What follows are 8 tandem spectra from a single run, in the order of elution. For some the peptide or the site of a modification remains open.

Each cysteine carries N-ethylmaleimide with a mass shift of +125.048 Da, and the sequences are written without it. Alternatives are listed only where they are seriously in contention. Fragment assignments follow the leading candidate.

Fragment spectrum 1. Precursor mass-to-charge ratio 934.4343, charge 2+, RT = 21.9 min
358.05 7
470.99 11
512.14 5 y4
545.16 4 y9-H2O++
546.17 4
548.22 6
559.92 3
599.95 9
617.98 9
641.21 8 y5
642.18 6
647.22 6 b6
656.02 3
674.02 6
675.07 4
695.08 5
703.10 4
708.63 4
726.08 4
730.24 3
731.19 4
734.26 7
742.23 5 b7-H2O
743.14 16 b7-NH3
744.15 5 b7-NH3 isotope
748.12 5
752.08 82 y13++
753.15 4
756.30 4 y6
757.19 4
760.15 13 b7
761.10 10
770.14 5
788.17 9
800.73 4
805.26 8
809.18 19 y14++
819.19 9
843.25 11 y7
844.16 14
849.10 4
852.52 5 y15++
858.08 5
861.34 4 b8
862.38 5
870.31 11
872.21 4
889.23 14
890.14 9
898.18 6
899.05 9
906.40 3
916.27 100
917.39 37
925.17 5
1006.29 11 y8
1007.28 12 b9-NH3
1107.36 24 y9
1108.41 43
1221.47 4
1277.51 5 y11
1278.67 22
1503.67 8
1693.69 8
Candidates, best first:
* YSNPQGITYSDETVHR selected as M+1 | 0.99
Mods: none

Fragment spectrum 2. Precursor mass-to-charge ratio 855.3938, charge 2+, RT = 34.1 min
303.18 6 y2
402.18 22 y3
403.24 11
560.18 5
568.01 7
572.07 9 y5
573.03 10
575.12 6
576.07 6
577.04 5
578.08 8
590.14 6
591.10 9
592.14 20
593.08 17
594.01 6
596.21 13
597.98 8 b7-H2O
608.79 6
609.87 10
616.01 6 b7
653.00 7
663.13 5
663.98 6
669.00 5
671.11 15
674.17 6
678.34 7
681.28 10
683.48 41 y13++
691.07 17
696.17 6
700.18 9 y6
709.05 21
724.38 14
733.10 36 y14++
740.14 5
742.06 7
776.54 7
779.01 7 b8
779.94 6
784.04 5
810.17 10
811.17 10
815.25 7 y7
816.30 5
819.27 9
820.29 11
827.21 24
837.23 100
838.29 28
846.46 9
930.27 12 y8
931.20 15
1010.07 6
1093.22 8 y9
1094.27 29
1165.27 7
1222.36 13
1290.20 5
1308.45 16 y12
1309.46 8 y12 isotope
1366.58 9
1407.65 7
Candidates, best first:
* DEVGSGAYDDQGIVQR selected as M+1 | 0.75
* DEVGSGAYDDQ[Deamidated]GIVQR | 0.20
The extra dalton could be deamidation or an isotope peak.

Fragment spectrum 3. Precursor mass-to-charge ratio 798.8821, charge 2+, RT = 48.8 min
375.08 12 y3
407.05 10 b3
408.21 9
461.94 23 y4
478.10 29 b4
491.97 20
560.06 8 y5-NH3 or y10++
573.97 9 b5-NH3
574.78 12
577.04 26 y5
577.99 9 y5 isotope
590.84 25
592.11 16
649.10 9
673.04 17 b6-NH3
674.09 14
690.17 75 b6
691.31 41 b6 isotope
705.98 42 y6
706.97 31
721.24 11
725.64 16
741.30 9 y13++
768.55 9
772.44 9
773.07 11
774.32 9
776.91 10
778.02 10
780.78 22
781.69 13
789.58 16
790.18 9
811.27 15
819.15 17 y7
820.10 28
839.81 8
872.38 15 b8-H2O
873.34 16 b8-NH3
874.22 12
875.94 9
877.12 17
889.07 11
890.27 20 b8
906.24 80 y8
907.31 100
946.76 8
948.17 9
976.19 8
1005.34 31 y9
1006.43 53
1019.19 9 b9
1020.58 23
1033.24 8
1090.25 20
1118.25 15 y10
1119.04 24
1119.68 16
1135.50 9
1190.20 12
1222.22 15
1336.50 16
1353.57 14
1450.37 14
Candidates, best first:
* NEYALVSLEDSNNK selected as M+1 | 0.98
Mods: none

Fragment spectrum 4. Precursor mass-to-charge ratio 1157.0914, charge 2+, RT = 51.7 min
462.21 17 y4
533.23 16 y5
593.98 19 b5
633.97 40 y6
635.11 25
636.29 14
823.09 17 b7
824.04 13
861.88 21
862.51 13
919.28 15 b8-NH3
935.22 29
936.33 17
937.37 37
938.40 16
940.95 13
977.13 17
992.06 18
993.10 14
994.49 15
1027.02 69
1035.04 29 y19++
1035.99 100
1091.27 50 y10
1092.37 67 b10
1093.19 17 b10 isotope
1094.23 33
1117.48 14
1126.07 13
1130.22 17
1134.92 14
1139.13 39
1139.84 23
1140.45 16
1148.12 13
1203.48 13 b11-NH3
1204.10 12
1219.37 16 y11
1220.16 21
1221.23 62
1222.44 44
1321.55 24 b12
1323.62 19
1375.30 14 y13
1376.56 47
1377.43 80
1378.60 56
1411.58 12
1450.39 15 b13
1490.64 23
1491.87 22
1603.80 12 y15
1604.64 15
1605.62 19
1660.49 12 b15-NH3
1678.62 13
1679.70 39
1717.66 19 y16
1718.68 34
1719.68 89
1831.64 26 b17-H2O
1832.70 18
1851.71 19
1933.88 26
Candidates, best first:
* LEHTINN[Deamidated]LGVQTENITAAESR selected as M+2 | 0.40
* LEHTINNLGVQTEN[Deamidated]ITAAESR selected as M+2 | 0.30
* LEHTIN[Deamidated]NLGVQTENITAAESR selected as M+2 | 0.10

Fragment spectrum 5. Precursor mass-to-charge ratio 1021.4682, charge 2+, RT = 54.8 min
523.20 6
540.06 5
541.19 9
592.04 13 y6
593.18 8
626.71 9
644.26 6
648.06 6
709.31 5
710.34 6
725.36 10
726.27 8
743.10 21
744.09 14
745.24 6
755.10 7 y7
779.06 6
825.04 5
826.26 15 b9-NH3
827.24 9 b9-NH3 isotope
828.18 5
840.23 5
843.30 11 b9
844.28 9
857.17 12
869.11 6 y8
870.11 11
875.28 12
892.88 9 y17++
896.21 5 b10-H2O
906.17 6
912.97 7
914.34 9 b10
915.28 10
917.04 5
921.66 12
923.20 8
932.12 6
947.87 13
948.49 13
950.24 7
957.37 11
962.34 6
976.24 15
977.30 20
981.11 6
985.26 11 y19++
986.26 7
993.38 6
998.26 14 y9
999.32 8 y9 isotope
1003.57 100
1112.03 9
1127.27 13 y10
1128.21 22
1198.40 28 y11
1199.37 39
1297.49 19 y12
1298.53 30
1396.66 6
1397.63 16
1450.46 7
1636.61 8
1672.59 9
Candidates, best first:
* AQGIGSMVVAEENYGEGSSR selected as M+1 | 0.99
Mods: none

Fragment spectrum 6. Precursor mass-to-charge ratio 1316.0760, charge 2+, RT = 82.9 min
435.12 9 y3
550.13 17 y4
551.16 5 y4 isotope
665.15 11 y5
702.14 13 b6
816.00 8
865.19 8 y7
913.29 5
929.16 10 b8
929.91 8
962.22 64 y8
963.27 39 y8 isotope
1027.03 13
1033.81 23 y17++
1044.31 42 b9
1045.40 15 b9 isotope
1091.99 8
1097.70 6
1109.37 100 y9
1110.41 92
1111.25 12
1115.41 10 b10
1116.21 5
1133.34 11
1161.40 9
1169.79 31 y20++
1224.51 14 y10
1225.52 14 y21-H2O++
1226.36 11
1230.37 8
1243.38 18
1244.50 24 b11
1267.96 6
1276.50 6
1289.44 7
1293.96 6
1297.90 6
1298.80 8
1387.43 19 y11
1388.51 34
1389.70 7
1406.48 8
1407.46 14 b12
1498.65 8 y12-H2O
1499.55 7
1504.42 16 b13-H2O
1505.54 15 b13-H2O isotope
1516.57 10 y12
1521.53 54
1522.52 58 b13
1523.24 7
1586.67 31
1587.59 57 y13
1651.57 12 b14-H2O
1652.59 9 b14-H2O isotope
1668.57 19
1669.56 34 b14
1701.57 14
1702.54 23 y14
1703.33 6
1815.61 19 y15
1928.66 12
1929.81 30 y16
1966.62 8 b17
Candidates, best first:
* YEGTNHNLDAQ[Deamidated]YDFPAEDDIFR | 0.85
* YEGTNHNLDAQYDFPAEDDIFR selected as M+1 | 0.05
The extra dalton could be deamidation or an isotope peak.
Mods: deamidation on Q11 | Precursor mass error: +6.7 ppm

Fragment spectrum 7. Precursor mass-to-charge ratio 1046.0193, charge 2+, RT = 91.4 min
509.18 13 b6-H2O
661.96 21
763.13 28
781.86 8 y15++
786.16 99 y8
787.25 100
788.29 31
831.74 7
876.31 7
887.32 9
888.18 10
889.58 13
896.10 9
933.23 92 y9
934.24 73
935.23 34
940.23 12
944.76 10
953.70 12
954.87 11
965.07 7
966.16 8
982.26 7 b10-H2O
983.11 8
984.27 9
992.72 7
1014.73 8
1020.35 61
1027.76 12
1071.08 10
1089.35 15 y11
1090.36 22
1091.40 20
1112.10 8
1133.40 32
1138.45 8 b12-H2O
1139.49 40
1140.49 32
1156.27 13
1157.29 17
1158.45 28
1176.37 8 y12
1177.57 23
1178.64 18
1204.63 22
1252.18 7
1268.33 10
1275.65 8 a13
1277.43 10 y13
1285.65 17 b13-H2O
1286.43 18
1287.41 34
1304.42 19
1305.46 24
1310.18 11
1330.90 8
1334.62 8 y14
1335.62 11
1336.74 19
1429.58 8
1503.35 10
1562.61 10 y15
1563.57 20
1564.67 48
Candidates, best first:
* LAGATICGTSGVFPGAEDVAK selected as M+2 | 0.90
Mods: only the fixed ones

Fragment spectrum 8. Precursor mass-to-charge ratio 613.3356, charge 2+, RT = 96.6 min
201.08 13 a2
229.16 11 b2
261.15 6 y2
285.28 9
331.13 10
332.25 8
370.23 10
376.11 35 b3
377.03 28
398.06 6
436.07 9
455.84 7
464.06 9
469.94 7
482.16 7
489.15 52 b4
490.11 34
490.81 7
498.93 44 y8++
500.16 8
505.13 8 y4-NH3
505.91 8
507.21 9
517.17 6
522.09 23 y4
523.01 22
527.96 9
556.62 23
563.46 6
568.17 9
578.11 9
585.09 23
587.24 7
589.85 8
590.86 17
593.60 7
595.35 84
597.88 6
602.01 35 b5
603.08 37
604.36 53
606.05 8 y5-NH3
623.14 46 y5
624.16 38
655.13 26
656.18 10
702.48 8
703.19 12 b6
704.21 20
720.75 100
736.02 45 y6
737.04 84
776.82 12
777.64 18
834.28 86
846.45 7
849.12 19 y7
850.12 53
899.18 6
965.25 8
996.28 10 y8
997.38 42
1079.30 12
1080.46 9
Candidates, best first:
* DLFIITNFNK selected as M+1 | 0.98
Mods: none

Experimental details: Proteolytic enzyme: trypsin. The instrument in this experiment was Orbitrap Fusion Lumos; ions were fragmented by CID. Low-resolution MS/MS; allow 0.5 m/z on fragment masses.